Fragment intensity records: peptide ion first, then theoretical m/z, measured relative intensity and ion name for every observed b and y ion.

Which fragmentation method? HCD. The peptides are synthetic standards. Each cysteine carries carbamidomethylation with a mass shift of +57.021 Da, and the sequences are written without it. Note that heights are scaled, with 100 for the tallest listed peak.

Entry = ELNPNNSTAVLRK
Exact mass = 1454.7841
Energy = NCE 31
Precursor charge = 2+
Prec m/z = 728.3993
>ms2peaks
147.11 / 5 [y1], 243.13 / 21 [b2], 303.21 / 7 [y2], 357.18 / 12 [b3]
416.30 / 10 [y3], 501.79 / 5 [y9++], 515.37 / 6 [y4], 550.31 / 100 [y10++]
586.40 / 8 [y5], 607.34 / 40 [y11++], 655.35 / 1 [b12++], 663.88 / 3 [y12++]
687.45 / 11 [y6], 774.48 / 19 [y7], 888.53 / 18 [y8], 1002.57 / 12 [y9]
1099.62 / 77 [y10], 1213.66 / 11 [y11]
//

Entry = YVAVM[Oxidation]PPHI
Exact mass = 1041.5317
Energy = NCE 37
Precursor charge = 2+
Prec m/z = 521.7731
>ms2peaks
132.10 / 3 [y1], 263.14 / 20 [b2], 269.16 / 24 [y2], 334.18 / 7 [b3]
366.21 / 18 [y3], 463.27 / 100 [y4], 610.30 / 18 [y5], 709.37 / 5 [y6]
780.41 / 20 [y7], 879.48 / 3 [y8]
//

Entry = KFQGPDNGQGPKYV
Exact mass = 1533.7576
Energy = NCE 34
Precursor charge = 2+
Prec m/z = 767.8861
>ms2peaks
276.17 / 52 [b2], 281.15 / 28 [y2], 404.23 / 60 [b3], 409.24 / 20 [y3]
461.25 / 20 [b4], 506.30 / 28 [y4], 515.24 / 12 [b10++], 563.32 / 40 [y5]
673.33 / 36 [b6], 709.35 / 40 [b13++], 748.40 / 24 [y7], 787.37 / 16 [b7]
844.39 / 16 [b8], 862.44 / 44 [y8], 972.45 / 40 [b9], 1029.47 / 68 [b10]
1074.52 / 36 [y10], 1131.54 / 100 [y11], 1259.60 / 12 [y12], 1406.67 / 28 [y13]
//

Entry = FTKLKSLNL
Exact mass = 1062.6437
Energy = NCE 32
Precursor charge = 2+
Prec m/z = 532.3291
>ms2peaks
132.10 / 29 [y1], 246.14 / 42 [y2], 249.12 / 43 [b2], 377.22 / 9 [b3]
408.27 / 41 [y7++], 409.76 / 7 [b7++], 446.26 / 5 [y4], 458.79 / 34 [y8++]
466.78 / 22 [b8++], 490.30 / 26 [b4], 574.36 / 49 [y5], 618.40 / 8 [b5]
687.44 / 80 [y6], 705.43 / 9 [b6], 815.53 / 100 [y7], 818.51 / 24 [b7]
916.58 / 36 [y8], 932.56 / 11 [b8]
//

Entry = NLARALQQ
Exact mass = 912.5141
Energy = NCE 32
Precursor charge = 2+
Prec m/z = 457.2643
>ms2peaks
147.08 / 43 [y1], 228.13 / 14 [b2], 275.14 / 4 [y2], 400.24 / 41 [y7++]
455.27 / 10 [b4], 526.31 / 14 [b5], 615.36 / 12 [y5], 639.39 / 29 [b6]
686.39 / 100 [y6], 767.45 / 36 [b7], 799.48 / 22 [y7]
//

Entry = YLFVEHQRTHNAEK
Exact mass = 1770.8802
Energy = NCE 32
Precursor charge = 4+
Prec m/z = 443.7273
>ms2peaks
147.11 / 27 [y1], 276.16 / 9 [y2], 277.15 / 16 [b2], 347.19 / 12 [y3]
374.19 / 15 [y9+++], 417.21 / 5 [y10+++], 424.22 / 2 [b3], 428.23 / 4 [y7++]
437.89 / 1 [b10+++], 450.23 / 19 [y11+++], 459.23 / 2 [b7++], 461.24 / 13 [y4]
492.25 / 17 [y8++], 499.25 / 36 [y12+++], 499.58 / 28 [b12+++], 536.95 / 5 [y13+++]
537.28 / 17 [b8++], 560.78 / 100 [y9++], 587.80 / 4 [b9++], 598.29 / 6 [y5]
625.31 / 95 [y10++], 674.84 / 81 [y11++], 699.34 / 4 [y6], 748.37 / 29 [y12++]
748.87 / 25 [b12++], 789.39 / 5 [b6], 855.44 / 5 [y7], 917.45 / 1 [b7]
983.50 / 7 [y8], 1120.56 / 3 [y9]
//

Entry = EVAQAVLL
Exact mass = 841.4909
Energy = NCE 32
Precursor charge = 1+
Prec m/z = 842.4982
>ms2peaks
229.12 / 22 [b2], 245.19 / 9 [y2], 300.16 / 35 [b3], 344.25 / 2 [y3]
428.21 / 33 [b4], 499.25 / 100 [b5], 543.35 / 1 [y5], 598.32 / 27 [b6]
711.40 / 4 [b7]
//

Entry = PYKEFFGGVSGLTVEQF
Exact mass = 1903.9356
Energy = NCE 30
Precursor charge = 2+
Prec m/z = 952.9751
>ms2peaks
166.09 / 75 [y1], 261.12 / 38 [b2], 294.14 / 100 [y2], 389.22 / 51 [b3]
423.19 / 43 [y3], 513.26 / 5 [b9++], 518.26 / 52 [b4], 522.26 / 11 [y4]
556.77 / 5 [b10++], 585.28 / 11 [b11++], 623.30 / 14 [y5], 641.83 / 11 [b12++]
665.33 / 43 [b5], 692.35 / 25 [b13++], 736.39 / 3 [y6], 741.89 / 10 [b14++]
793.41 / 8 [y7], 806.41 / 22 [b15++], 812.40 / 52 [b6], 869.42 / 24 [b7]
870.44 / 21 [b16++], 880.44 / 11 [y8], 926.44 / 25 [b8], 1025.51 / 67 [b9]
1093.55 / 5 [y11], 1112.54 / 21 [b10], 1169.56 / 21 [b11], 1240.62 / 5 [y12]
1282.65 / 43 [b12], 1383.69 / 33 [b13], 1482.76 / 22 [b14], 1611.81 / 21 [b15]
//

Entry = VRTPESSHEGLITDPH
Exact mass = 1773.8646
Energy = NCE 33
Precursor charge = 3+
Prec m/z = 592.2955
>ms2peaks
156.08 / 42 [y1], 253.13 / 100 [y2], 256.18 / 3 [b2], 357.22 / 3 [b3]
368.16 / 2 [y3], 447.73 / 14 [b8++], 469.20 / 4 [y4], 509.75 / 1 [y9++]
512.25 / 24 [b9++], 540.76 / 61 [b10++], 582.29 / 3 [y5], 597.30 / 41 [b11++]
653.84 / 11 [b12++], 661.30 / 1 [y12++], 670.35 / 3 [b6], 695.37 / 8 [y6]
704.36 / 2 [b13++], 752.39 / 5 [y7], 757.38 / 15 [b7], 761.88 / 42 [b14++]
881.44 / 2 [y8], 894.44 / 6 [b8], 1023.49 / 3 [b9], 1080.51 / 1 [b10]
1193.59 / 1 [b11]
//

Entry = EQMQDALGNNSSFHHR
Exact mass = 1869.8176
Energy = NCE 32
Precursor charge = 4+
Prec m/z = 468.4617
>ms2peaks
175.12 / 33 [y1], 225.12 / 4 [y3++], 258.11 / 17 [b2], 298.66 / 2 [y4++]
312.18 / 44 [y2], 342.17 / 5 [y5++], 385.69 / 11 [y6++], 389.15 / 10 [b3]
442.71 / 17 [y7++], 449.24 / 27 [y3], 499.73 / 15 [y8++], 517.21 / 6 [b4]
528.24 / 100 [y9++], 584.78 / 30 [y10++], 596.31 / 16 [y4], 620.30 / 4 [y11++]
632.23 / 19 [b5], 677.82 / 2 [y12++], 683.34 / 25 [y5], 770.37 / 23 [y6]
884.41 / 11 [y7], 998.46 / 1 [y8], 1055.48 / 4 [y9]
//

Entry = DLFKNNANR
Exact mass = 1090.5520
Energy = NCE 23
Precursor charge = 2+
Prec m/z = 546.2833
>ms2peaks
175.12 / 8 [y1], 229.12 / 27 [b2], 289.16 / 5 [y2], 358.69 / 27 [y6++]
360.20 / 3 [y3], 376.19 / 16 [b3], 432.23 / 100 [y7++], 474.24 / 14 [y4]
488.77 / 62 [y8++], 504.28 / 5 [b4], 588.28 / 79 [y5], 618.32 / 7 [b5]
716.38 / 47 [y6], 732.37 / 3 [b6], 803.40 / 3 [b7], 863.45 / 30 [y7]
917.45 / 5 [b8]
//

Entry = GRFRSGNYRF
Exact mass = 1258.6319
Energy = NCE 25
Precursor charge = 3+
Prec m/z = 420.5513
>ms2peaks
166.09 / 27 [y1], 214.13 / 18 [b2], 259.15 / 36 [b4++], 388.20 / 36 [b7++]
450.23 / 18 [y7++], 469.73 / 27 [b8++], 485.25 / 27 [y3], 523.76 / 100 [y8++]
599.29 / 18 [y4], 656.32 / 9 [y5], 743.35 / 18 [y6]
//

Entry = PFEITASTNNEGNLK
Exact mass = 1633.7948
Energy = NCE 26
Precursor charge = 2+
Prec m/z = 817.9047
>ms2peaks
147.11 / 9 [y1], 245.13 / 44 [b2], 260.20 / 5 [y2], 374.17 / 100 [b3]
431.26 / 12 [y4], 487.26 / 38 [b4], 560.30 / 8 [y5], 574.78 / 1 [y11++]
588.30 / 15 [b5], 631.32 / 4 [y12++], 659.34 / 13 [b6], 674.35 / 6 [y6]
746.37 / 5 [b7], 788.39 / 13 [y7], 889.44 / 15 [y8], 976.47 / 44 [y9]
1047.51 / 41 [y10], 1148.55 / 70 [y11], 1204.55 / 2 [b11], 1261.64 / 22 [y12]
1390.68 / 19 [y13], 1537.75 / 4 [y14]
//